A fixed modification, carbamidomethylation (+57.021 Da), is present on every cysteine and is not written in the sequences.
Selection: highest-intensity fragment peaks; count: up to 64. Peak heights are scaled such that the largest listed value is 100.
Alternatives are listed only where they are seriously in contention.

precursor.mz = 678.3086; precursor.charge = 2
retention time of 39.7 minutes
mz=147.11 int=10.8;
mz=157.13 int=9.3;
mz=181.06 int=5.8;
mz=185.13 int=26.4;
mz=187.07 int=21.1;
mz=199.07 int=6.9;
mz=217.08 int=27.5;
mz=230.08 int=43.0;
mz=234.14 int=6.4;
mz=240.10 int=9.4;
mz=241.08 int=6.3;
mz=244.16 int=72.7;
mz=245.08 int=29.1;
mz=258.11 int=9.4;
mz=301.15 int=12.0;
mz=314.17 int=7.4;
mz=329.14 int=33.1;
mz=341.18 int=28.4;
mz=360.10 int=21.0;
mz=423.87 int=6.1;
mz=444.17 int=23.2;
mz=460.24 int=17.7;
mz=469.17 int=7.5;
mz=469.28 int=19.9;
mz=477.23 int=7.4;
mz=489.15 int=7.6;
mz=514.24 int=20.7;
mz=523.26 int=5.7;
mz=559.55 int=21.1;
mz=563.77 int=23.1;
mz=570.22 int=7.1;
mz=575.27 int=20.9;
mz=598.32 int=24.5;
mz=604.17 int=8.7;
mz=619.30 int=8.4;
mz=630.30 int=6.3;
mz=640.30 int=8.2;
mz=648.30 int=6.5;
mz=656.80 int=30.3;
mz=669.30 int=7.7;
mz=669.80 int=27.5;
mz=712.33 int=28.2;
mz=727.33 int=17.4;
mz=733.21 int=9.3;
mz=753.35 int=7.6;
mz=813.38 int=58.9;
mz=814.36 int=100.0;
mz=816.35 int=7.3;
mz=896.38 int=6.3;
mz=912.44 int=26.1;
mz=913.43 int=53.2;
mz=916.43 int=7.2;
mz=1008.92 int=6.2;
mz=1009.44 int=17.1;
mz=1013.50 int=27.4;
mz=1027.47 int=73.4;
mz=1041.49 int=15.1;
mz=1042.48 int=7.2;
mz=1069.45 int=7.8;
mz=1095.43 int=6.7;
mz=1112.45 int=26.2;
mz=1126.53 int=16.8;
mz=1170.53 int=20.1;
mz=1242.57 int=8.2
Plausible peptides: {"[+43.0058]-GEVDVTHDSEPK": "almost certain"}
Calculated monoisotopic mass: 1354.6001 Da
Mass error: +1.9 ppm
Share of listed intensity explained: 48%
Backbone bonds with an ion: 9 of 11
Organism: Homo sapiens
Measured neutral mass: 1354.603 Da
Order taken from the database: G1-E2, S9-E10
Peak labels: 147.11 (y1+); 199.07 (internal SE-H2O); 217.08 (internal SE); 230.08 (b2+); 244.16 (y2+); 301.15 (a3+); 314.17 (internal VDV); 329.14 (b3+); 444.17 (b4+); 460.24 (y4+); 469.17 (internal HDSE); 514.24 (y9++); 563.77 (y10++); 575.27 (y5+); 669.30 (precursor-H2O++); 669.80 (precursor-NH3++); 712.33 (y6+); 813.38 (y7+); 896.38 (b8+); 912.44 (y8+); 1027.47 (y9+); 1112.45 (b10+); 1126.53 (y10+)

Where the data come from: Source species: Homo sapiens. Digestion of the proteins employed trypsin. The data were collected using HCD fragmentation.